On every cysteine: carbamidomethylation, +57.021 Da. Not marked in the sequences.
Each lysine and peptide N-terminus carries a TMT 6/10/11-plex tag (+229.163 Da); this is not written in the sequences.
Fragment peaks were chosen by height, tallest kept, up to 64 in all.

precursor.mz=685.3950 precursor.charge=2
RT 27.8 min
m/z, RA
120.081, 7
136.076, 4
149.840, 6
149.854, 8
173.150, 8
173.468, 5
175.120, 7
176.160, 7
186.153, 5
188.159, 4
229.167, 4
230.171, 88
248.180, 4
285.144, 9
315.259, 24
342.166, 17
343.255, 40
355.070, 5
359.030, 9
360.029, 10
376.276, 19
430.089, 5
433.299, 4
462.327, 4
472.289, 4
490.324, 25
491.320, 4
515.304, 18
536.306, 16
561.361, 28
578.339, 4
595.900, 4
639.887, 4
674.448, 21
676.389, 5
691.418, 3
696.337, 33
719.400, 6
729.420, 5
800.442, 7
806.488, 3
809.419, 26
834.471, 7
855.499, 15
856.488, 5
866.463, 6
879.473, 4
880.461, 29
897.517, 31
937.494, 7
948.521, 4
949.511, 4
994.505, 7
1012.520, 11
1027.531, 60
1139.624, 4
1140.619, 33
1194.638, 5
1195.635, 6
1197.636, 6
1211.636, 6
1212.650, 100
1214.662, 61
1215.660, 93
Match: LFALCCK, fairly high, 90%
Modifications: only the fixed ones
Elemental formula: C56[13C]8H106N12[15N]2O14S2
Calculated mass: 1368.7663 Da
Share of listed intensity explained: 43%
Backbone bonds with an ion: 6 of 6
Observed mass: 1368.775 Da
Order taken from the database: none
Marked peaks: y1 (376.276) | y2 (536.306) | y3 (696.337) | y4 (809.419) | y5 (880.461) | y6 (1027.531) | b1 (343.255) | b2 (490.324) | b3 (561.361) | b4 (674.448) | b5 (834.471) | b6 (994.505) | a1 (315.259) | a2 (462.327) | precursor-H2O^2+ (676.389) | imm. F (120.081) | tag ion (230.171)

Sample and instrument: Sample species: Chlamydomonas reinhardtii. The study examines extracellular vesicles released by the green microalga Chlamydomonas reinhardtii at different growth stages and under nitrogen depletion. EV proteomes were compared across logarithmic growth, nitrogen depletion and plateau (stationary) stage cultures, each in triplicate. The sample: material: extracellular vesicles from culture medium. The peptides result from digestion with trypsin. Recorded with HCD fragmentation (instrument: Orbitrap Fusion).